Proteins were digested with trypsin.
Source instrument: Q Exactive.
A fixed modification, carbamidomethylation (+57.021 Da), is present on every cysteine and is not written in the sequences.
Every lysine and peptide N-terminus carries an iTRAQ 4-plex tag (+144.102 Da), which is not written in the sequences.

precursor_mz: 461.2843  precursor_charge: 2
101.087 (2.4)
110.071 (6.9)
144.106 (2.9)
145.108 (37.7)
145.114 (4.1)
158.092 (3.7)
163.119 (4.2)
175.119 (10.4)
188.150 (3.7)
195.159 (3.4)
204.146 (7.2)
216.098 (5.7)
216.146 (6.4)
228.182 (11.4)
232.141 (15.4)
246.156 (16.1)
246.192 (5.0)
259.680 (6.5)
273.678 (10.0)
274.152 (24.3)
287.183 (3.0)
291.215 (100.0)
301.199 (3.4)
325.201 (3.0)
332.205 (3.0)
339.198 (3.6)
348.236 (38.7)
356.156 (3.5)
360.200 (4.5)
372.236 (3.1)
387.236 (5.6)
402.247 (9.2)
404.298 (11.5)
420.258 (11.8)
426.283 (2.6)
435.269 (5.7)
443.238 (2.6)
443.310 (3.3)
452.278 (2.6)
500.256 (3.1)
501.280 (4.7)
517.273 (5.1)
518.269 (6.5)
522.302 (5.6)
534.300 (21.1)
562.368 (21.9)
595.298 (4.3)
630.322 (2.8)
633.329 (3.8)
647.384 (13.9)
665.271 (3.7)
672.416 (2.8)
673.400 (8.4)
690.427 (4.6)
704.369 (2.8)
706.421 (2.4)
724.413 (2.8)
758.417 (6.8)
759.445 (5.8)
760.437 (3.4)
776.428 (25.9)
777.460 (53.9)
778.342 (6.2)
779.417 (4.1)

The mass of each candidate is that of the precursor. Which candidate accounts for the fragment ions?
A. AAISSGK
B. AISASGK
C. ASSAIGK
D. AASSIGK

Chosen: A (AAISSGK). b and y ion matches: 7 for A, 5 for B, 4 for C and 5 for D.

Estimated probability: 98%
What each peak is:
| m/z | ion |
|---|---|
| 291.22 | y1 |
| 348.24 | y2 |
| 145.11 | cleaved tag |
| 216.15 | b1 |
| 435.27 | y3 |
| 522.30 | y4 |
| 188.15 | a1 |
| 287.18 | b2 |
| 452.28 | p-H2O++ |
| 706.42 | y6 |